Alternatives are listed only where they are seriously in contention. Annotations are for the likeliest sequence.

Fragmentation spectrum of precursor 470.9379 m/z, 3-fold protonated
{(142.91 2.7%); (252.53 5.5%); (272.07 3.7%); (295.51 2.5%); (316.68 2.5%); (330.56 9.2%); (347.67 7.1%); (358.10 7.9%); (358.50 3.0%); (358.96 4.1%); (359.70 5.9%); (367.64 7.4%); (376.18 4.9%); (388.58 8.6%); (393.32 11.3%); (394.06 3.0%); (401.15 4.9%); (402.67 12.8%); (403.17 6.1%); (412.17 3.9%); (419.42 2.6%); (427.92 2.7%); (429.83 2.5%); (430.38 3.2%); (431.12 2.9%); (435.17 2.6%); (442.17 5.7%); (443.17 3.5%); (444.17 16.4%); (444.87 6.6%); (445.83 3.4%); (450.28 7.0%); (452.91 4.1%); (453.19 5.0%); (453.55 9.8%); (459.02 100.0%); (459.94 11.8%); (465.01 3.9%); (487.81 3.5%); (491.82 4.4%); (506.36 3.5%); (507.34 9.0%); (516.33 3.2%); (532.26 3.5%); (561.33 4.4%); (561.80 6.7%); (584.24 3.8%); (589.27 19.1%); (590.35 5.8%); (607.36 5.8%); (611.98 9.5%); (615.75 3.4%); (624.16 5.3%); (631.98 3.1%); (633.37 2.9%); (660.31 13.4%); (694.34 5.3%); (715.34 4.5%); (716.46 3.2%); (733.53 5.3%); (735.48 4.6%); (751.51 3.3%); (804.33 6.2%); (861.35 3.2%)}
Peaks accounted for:
393.32	y3
506.36	y4
607.36	y5
694.34	y6
347.67	y6++
272.07	b2
532.26	b4
589.27	b5
660.31	b6
330.56	b6++
804.33	b8
453.55	b9++
611.98	y12-H2O++
401.15	b3-H2O
444.17	b9-H2O++
402.67	b8++ or y8-H2O++
Best match: [Carbamidomethyl]-ITFIGAGSTIFVK
Conf.: 75%

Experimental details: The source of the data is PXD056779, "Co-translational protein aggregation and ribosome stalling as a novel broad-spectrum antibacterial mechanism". organism=Escherichia coli. Sample details: material: cells. Digest: trypsin. Run on LTQ Orbitrap Elite. Fragments were measured at unit resolution, so match them within 0.5 m/z.